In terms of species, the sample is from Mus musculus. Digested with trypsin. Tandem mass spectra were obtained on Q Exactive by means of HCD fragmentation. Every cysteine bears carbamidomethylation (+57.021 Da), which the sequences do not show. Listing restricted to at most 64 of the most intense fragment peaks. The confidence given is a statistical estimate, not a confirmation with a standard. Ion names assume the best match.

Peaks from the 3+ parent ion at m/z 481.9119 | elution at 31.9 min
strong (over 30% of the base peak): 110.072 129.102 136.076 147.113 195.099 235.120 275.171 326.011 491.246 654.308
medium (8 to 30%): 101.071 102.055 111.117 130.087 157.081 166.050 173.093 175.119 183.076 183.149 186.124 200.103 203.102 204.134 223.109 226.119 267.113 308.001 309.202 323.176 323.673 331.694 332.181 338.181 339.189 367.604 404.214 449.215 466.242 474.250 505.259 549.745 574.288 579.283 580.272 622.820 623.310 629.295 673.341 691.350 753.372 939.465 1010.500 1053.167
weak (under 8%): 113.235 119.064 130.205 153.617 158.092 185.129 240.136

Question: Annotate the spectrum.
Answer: 101.071 [imm. Q]; 102.055 [imm. E]; 110.072 [imm. H]; 129.102 [y1-H2O]; 130.087 [y1-NH3]; 136.076 [imm. Y]; 147.113 [y1]; 183.076 [b2-NH3]; 186.124 [y2-H2O]; 200.103 [b2]; 204.134 [y2]; 226.119 [QP internal]; 235.120 [PH internal]; 275.171 [y3]; 404.214 [y4]; 491.246 [y5]; 574.288 [y11^2]; 622.820 [y12^2]; 654.308 [y6]; 673.341 [b7-H2O]; 691.350 [b7]; 753.372 [y7]

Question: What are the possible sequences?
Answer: AQPHASVVYSEAGK - 99%